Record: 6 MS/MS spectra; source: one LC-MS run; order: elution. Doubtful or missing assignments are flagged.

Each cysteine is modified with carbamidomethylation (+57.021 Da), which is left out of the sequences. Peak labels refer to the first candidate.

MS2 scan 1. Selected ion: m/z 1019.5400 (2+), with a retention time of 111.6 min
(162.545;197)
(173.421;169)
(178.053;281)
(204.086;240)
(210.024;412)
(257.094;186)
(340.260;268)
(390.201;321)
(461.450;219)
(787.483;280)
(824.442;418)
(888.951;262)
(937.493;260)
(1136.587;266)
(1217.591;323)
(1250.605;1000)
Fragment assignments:
y12 1250.605
y16++ 824.442
y17++ +E 888.951
b3 +FLE 390.201
b7 787.483
Match: FLEIGKVDLSQNSSLGMAK picked at isotope +1, probability 60%; alternatively anything else, probability 40%

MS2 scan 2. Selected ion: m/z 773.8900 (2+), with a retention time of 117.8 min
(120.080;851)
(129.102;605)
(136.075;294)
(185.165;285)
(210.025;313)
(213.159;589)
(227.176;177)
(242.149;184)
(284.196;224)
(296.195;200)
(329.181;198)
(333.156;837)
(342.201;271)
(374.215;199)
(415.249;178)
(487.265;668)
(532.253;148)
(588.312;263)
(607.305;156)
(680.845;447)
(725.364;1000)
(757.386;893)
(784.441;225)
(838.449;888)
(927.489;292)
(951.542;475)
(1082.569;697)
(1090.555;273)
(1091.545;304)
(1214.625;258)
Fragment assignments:
y3 +QAR 374.215
y5 +VD 588.312
y6 +H 725.364
y7 +L 838.449
y8 +L 951.542
y9 +M 1082.569
y10++ +M 607.305
y11++ +F 680.845
b3 +NAF 333.156
int. LL 227.176
immonium F 120.080
Match: NAFMMLLHVDQAR picked at isotope +1, probability 99%
Share of listed intensity explained: 48%; Source protein: Coatomer subunit beta (copb-1, Q9TYL9); Order not shown by the fragments: N1-A2, V9-D10, Q11-R13

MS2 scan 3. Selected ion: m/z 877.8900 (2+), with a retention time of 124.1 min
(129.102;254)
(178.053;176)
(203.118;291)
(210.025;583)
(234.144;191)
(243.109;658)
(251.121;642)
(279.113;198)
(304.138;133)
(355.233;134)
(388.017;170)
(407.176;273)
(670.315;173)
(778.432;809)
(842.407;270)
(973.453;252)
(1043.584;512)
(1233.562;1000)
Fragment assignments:
y2 +SK 234.144
y6 670.315
y8 +TA 842.407
y9 +M 973.453
y11 +PY 1233.562
b2 +FM 279.113
b3 +Q 407.176
y1-H2O 129.102
a2 251.121
int. QN 243.109
Match: FMQNPYMTAMTGFSK picked at isotope +1, probability 90%; alternatively FMQN[Deamidated]PYMTAMTGFSK, probability 10%
Either deamidation, or the instrument picked a heavier isotope.
Share of listed intensity explained: 58%; Source protein: TBC1 domain family member 15 (tbc-14, A0A164D380); Order not shown by the fragments: F1-M2, P5-Y6, T8-A9, M10-F13, S14-K15

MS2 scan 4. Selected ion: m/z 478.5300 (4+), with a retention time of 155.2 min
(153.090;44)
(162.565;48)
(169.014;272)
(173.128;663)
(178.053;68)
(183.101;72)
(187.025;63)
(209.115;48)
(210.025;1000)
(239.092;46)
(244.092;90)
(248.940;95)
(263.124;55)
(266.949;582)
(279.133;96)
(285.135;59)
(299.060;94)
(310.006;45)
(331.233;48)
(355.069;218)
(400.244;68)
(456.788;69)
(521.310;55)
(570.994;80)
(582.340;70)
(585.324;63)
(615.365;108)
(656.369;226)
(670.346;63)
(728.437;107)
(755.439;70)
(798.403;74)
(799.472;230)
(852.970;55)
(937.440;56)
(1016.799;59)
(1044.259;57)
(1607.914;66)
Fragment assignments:
y3 +LAK 331.233
y5 +HF 615.365
y6 +L 728.437
y7 +A 799.472
y7++ 400.244
y8++ +L 456.788
y9++ +E 521.310
b5 585.324
b6 +A 656.369
b7 +V 755.439
a2 173.128
Match: SILRDAVNELALHFLAK picked at isotope +1, probability 95%
Share of listed intensity explained: 32%; Source protein: T-complex protein 1 subunit delta (cct-4, P47208); Order not shown by the fragments: S1-D5, H13-F14, L15-K17

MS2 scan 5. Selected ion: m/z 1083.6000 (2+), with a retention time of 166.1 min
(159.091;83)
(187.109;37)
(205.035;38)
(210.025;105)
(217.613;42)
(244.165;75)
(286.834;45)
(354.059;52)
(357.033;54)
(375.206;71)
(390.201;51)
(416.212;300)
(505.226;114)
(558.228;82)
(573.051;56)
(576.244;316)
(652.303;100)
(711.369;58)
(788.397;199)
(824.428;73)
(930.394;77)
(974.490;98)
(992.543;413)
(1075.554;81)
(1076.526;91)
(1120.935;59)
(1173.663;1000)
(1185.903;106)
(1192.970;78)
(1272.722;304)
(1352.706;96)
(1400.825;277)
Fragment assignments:
y3 +AER 375.206
y11 1173.663
y12 +V 1272.722
y13 +K 1400.825
b3 +FIE 390.201
b4 +D 505.226
b5 +F 652.303
b8 +IKV 992.543
Match: FIEDFIKVPIVYIGVGAER picked at isotope +1, probability 90%
Share of listed intensity explained: 50%; Source protein: Adenylosuccinate synthetase (adss-1, P91134); Order not shown by the fragments: F1-E3, P9-G16, A17-R19

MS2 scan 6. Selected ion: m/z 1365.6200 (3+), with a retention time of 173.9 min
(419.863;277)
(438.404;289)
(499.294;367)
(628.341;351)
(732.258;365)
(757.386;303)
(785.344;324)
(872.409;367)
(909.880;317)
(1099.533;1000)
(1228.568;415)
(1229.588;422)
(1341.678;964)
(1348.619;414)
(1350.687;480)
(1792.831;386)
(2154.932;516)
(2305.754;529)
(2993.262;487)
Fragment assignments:
y5 499.294
y6 +E 628.341
y7 +E 757.386
y8 +D 872.409
y10 +NL 1099.533
y11 +E 1228.568
y12 +L 1341.678
Match: EWDAVLDKTDEFFQGGVDDQAQEELENLDEEGAVPR picked at isotope +1, probability 50%; alternatively anything else, probability 50%

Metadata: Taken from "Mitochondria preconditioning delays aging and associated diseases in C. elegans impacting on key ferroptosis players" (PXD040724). This sample is of Caenorhabditis elegans origin. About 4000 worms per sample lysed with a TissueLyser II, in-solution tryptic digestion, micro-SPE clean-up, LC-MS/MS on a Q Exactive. The sample: material: whole worms; extract: tryptic digest of worm lysate. The sample was digested using trypsin. Instrument of acquisition: Q Exactive.